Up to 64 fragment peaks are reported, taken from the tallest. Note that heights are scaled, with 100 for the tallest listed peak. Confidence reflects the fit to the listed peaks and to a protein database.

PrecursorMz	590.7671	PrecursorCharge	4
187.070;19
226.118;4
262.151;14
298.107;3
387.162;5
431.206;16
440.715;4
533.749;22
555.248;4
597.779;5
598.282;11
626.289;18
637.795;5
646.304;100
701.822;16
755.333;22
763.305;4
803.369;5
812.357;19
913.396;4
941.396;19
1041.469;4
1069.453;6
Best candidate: DDRPAAEGEQPQGEGEFRESR (almost certain)
Modifications: none; Molecular formula: C95H146N32O39; Share of listed intensity explained: 94%; Backbone bonds with an ion: 11 of 20; Source protein: DUF4167 domain-containing protein (CCNA_00920, A0A0H3C6N5); Position in protein: 235-255
Peak identities:
ion	m/z
y2+ +SR	262.151
y7++	440.715
y9++ +GE	533.749
y10++ +Q	597.779
y11++ +P	646.304
y11+++	431.206
y14++ +GEQ	803.369
b3+ +DDR	387.162
b5+ +PA	555.248
b6+ +A	626.289
b7+ +E	755.333
b8+ +G	812.357
b9+ +E	941.396
b10+ +Q	1069.453
y11-NH3++	637.795
y12-NH3++	701.822
a9+	913.396
internal EG	187.070
internal QP	226.118

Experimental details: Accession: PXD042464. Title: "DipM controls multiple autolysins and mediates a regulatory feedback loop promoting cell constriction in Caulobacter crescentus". Source species: Caulobacter vibrioides. Digested with trypsin. Fragmentation by HCD; spectra measured on Q Exactive Plus.